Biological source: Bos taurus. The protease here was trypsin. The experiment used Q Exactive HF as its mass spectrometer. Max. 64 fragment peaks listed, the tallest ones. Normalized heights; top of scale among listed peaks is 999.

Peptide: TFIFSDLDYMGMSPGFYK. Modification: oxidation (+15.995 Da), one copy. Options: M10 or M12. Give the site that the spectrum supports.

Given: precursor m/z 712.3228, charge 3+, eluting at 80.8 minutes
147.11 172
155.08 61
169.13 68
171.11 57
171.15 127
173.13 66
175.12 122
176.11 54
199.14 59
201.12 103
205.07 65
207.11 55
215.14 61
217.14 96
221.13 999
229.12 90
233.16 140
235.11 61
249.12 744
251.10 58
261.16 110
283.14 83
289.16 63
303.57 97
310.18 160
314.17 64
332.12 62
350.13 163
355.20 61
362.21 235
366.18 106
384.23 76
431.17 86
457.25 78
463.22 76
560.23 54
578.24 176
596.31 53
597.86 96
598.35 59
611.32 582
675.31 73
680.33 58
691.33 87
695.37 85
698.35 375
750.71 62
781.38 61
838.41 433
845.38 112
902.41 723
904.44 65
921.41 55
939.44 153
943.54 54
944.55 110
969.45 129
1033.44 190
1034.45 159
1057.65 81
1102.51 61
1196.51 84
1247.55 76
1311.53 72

On the basis of y7 at 845.38 and y8 at 902.41, the site that fits is M12, not M10. TFIFSDLDYMGM[+15.9949]SPGFYK, with M12 as the site.

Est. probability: 0.99
Peak identities: y1 = 147.11; PG internal = 155.08; DL-CO internal = 201.12; GM[+15.9949] internal = 205.07; FS-CO internal = 207.11; a2 = 221.13; DL internal = 229.12; FI-CO internal = 233.16; FS internal = 235.11; b2 = 249.12; FI internal = 261.16; y2 = 310.18; M[+15.9949]SP internal = 332.12; FSD internal = 350.13; b3 = 362.21; SDLD internal = 431.17; y3 = 457.25; IFSD internal = 463.22; b5 = 596.31; y5 = 611.32; y6 = 698.35; y7-CH4SO = 781.38; y8-CH4SO = 838.41; y7 = 845.38; y8 = 902.41; b8 = 939.44; y9-CH4SO = 969.45; y9 = 1033.44; b9 = 1102.51; y10 = 1196.51; y11 = 1311.53